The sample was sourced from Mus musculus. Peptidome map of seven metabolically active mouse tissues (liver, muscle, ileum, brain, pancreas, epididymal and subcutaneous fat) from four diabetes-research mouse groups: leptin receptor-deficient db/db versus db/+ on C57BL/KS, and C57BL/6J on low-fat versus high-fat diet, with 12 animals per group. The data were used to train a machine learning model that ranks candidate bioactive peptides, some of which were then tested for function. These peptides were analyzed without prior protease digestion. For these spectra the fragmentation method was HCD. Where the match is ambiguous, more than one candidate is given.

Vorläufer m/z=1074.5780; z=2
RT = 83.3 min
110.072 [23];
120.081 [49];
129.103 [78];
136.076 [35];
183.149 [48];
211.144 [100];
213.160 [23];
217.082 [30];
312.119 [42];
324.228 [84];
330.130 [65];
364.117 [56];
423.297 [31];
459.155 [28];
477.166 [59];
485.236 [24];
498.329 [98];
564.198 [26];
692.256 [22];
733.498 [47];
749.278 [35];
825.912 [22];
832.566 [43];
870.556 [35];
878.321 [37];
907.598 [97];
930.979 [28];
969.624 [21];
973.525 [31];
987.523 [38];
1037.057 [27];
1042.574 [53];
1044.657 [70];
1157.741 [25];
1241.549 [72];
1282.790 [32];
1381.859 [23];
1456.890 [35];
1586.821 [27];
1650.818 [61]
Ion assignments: y5 = 498.33 | y9 = 907.60 | y10 = 1044.66 | y11 = 1157.74 | y14 = 1456.89 | b3 = 330.13 | b4 = 477.17 | b5 = 564.20 | b6 = 692.26 | b7 = 749.28 | b8 = 878.32 | b11 = 1241.55 | b15 = 1650.82 | b15(2+) = 825.91 | b17(2+) = 930.98 | b18(2+) = 987.52 | b19(2+) = 1037.06 | y13-H2O = 1381.86 | b3-H2O = 312.12 | b4-H2O = 459.16 | b15-CH4SO = 1586.82 | precursor-CH4SO(2+) = 1042.57 | int LP-CO = 183.15 | int LP = 211.14 | int IV = 213.16 | int TD = 217.08 | int LPL = 324.23 | int TDM(ox) = 364.12 | int PLIV = 423.30 | immonium H = 110.07
Interpretation: (ac)-ATDM(ox)SQGELIHPKALPLIVG - near certain
Formula: C95H158N24O30S; Theoretical neutral mass: 2147.1296 Da; Matched intensity: 78%; Cleavages seen: 13 of 19; Order not shown by the fragments: A1-D3, P12-L15, P16-L17